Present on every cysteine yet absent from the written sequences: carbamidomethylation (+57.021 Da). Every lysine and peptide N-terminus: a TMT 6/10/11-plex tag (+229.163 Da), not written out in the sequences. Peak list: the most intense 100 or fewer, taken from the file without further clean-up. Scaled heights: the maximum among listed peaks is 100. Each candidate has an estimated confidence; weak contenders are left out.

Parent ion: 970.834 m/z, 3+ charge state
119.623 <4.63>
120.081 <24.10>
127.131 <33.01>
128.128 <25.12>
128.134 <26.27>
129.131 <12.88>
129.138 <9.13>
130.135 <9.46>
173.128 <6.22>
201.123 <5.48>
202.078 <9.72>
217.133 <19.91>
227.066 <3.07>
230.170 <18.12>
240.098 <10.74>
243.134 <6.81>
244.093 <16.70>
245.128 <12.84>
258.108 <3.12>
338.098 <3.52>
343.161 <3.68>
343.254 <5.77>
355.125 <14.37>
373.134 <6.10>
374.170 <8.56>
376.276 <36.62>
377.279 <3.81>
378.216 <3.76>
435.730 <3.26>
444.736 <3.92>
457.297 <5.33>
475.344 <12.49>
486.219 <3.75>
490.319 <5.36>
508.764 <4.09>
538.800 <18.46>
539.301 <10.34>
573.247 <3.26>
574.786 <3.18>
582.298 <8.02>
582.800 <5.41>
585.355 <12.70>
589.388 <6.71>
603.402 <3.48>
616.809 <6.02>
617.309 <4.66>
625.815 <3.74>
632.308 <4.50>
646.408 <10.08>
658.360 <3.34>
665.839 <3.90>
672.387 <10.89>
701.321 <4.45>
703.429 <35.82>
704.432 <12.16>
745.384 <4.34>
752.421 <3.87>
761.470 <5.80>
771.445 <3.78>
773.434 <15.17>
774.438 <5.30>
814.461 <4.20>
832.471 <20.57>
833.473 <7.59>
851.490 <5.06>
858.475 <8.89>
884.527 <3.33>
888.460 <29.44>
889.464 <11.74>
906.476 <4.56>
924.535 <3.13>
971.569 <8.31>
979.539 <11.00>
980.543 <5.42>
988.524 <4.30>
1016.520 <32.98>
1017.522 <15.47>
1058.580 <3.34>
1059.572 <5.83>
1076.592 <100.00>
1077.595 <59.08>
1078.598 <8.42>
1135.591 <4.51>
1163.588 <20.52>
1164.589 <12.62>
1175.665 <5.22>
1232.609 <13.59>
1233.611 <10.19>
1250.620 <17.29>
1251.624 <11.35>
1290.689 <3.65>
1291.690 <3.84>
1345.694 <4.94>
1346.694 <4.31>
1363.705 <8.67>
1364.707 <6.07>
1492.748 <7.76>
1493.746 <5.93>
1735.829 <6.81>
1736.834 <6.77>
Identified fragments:
- 376.28: y1
- 475.34: y2
- 589.39: y3
- 646.41: y4
- 703.43: y5
- 832.47: y6
- 979.54: y7
- 1076.59: y8
- 538.80: y8²⁺
- 1175.67: y9
- 1290.69: y10
- 343.25: b1
- 457.30: b2
- 585.36: b3
- 672.39: b4
- 773.43: b5
- 888.46: b6
- 1016.52: b7
- 1163.59: b8
- 1250.62: b9
- 1363.71: b10
- 1492.75: b11
- 1735.83: b13
- 814.46: y6-H2O
- 1058.58: y8-H2O
- 1059.57: y8-NH3
- 1232.61: b9-H2O
- 1345.69: b10-H2O
- 988.52: a7
- 1135.59: a8
- 173.13: internal-SL-CO
- 201.12: internal-SL
- 217.13: internal-PF-CO
- 240.10: internal-EQ-H2O
- 243.13: internal-LE
- 244.09: internal-DQ
- 245.13: internal-PF
- 258.11: internal-EQ
- 343.16: internal-QDV
- 355.13: internal-EQD-H2O
- 373.13: internal-EQD
- 374.17: internal-PFE
- 486.22: internal-LEQD
- 120.08: immonium F
- 230.17: intact tag
- 127.13: reporter
- 128.13: reporter
- 128.13: reporter
- 129.13: reporter
- 129.14: reporter
- 130.14: reporter
- 377.28: y1+i
- 539.30: y8²⁺+i
- 704.43: y5+i
- 774.44: b5+i
- 833.47: y6+i
- 889.46: b6+i
- 980.54: y7+i
- 1017.52: b7+i
- 1077.60: y8+i
- 1078.60: y8+2i
- 1164.59: b8+i
- 1233.61: b9-H2O+i
- 1251.62: b9+i
- 1291.69: y10+i
- 1346.69: b10-H2O+i
- 1364.71: b10+i
- 1493.75: b11+i
- 1736.83: b13+i
Sequences that fit:
* INQSTDQFSLEQDVPFEGGNVK	99%
Modified residues: only the fixed ones
Chemical formula: C122[13C]8H202N30[15N]2O43
Theoretical neutral mass: 2909.4813 Da
Matched intensity: 87%
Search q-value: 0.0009
From protein: Uncharacterized protein (EU348_16825, A0A411DQW5)
Neutral mass: 2909.480 Da
Residues whose order the peaks leave open: none

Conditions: The specimen is from Chryseobacterium sp. P567. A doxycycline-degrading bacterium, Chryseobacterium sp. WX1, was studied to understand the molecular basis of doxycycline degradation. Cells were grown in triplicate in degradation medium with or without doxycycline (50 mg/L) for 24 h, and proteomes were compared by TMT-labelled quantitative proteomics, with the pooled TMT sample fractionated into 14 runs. Sample conditions: strain: WX1; material: cells; time: 24 h; medium: doxycycline degradation medium. Enzymatic digestion was performed using trypsin. Instrument: Orbitrap Exploris 480 (fragmentation by HCD).